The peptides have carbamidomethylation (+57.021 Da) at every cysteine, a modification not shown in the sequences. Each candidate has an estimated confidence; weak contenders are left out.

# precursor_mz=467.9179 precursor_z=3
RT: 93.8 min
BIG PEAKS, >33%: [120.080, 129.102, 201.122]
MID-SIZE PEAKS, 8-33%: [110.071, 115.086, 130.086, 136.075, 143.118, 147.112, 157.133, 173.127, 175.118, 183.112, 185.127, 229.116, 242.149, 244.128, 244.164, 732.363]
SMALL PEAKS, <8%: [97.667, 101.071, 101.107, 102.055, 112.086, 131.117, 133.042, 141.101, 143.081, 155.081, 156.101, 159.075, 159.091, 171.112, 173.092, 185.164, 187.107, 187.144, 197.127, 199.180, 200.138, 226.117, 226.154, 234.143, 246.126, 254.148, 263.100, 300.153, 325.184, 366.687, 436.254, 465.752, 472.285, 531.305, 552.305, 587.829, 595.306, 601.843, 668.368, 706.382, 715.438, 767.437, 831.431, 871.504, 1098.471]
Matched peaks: 101.11 = Imm-K, 110.07 = Imm-H, 129.10 = y1-18, 130.09 = y1-17, 147.11 = y1, 201.12 = a2, 226.12 = int. AAT-18, 229.12 = b2, 234.14 = y2, 244.13 = int. AAT, 300.15 = b3, 366.69 = y6^2, 465.75 = y8^2, 531.31 = y5-64, 595.31 = y5, 668.37 = y6-64, 732.36 = y6, 767.44 = y7-64, 831.43 = y7
Top candidate: DIAATVVHTIM(ox)SK
Probability correct: 99%
Modified residues: oxidation on M11 | Chemical formula: C60H104N16O20S | Calculated monoisotopic mass: 1400.7334 Da | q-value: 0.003 | Peptide ends: one end was not made by the enzyme | Residues the ladder does not order: D1-I2, A4-T5, T9-M11

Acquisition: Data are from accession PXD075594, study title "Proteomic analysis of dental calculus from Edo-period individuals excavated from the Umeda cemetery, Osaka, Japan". Sample conditions: organism: Homo sapiens; material: dental calculus (archaeological). Protease: trypsin. Spectra were recorded on Q Exactive Plus using HCD fragmentation.